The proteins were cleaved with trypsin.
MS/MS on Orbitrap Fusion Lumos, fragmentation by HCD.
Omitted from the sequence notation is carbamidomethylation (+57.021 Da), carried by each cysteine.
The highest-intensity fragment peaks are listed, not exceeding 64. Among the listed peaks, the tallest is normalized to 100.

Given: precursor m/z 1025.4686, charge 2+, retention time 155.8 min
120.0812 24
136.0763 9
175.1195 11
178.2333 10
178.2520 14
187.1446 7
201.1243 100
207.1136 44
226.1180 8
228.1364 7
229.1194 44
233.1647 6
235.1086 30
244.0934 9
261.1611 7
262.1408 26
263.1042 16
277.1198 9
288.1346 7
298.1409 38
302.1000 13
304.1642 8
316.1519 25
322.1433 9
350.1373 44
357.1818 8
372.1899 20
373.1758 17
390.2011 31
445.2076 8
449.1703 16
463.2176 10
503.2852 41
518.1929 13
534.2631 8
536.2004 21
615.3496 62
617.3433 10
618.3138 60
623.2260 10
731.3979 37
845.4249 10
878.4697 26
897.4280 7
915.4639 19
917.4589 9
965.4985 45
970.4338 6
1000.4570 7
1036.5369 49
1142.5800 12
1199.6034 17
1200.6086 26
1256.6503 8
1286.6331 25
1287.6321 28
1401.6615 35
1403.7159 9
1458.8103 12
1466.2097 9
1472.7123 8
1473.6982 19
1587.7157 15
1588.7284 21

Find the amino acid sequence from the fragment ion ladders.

Precursor (2+) at m/z 1025.4686: neutral mass 2048.923 Da.

We read the y series from the C-terminus, starting from water plus a proton (19.018):
y2 262.1408: +243.1230 = possibly D + K, or R + S (order not shown)
y3 390.2011: +128.0603 = Q
y4 503.2852: +113.0841 = L/I
y5 618.3138: +115.0286 = D
y6 731.3979: +113.0841 = L/I
y7 878.4697: +147.0718 = F
y8 965.4985: +87.0288 = S
y9 1036.5369: +71.0384 = A
y10 1199.6034: +163.0665 = Y
y11 1286.6331: +87.0297 = S
y12 1401.6615: +115.0284 = D
y14 1587.7157: +186.0542 = possibly A + D, or E + G (order not shown)
Spacing between the final y ion and MH+: 462.21 = an open gap

b ladder from the N-terminus, baseline proton = 1.007:
b2 229.1194: +228.1121 = possibly D + L/I, or E + V, or M + P (order not shown)
b3 316.1519: +87.0325 = S
b4 463.2176: +147.0657 = F

Sequence with mass gaps: <228.1121>SF<186.0542>DSYASFLDLQ<243.1230>. Mass does not tell L from I, so L stands for either.

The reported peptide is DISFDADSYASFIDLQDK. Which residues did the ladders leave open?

DI accounts for the 228.1121 gap (calc. 228.111).
DA accounts for the 186.0542 gap (calc. 186.064).
DK accounts for the 243.1230 gap (calc. 243.122).
The whole peptide comes to 2048.921 Da, against 2048.923 measured.

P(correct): 0.99
Interpreted peaks:
262.1408 → y2
390.2011 → y3
503.2852 → y4
618.3138 → y5
731.3979 → y6
878.4697 → y7
965.4985 → y8
1036.5369 → y9
1199.6034 → y10
1286.6331 → y11
1401.6615 → y12
1587.7157 → y14
229.1194 → b2
316.1519 → b3
463.2176 → b4
372.1899 → y3-H2O
373.1758 → y3-NH3
298.1409 → b3-H2O
445.2076 → b4-H2O
201.1243 → a2
207.1136 → int SF-CO
233.1647 → int FI-CO
235.1086 → int SF
244.0934 → int QD
261.1611 → int FI
263.1042 → int FD
302.1000 → int DAD
322.1433 → int SYA
350.1373 → int SFD
357.1818 → int DLQ
449.1703 → int FDAD
120.0812 → F immonium
136.0763 → Y immonium
1200.6086 → y10 isotope
1287.6321 → y11 isotope
1588.7284 → y14 isotope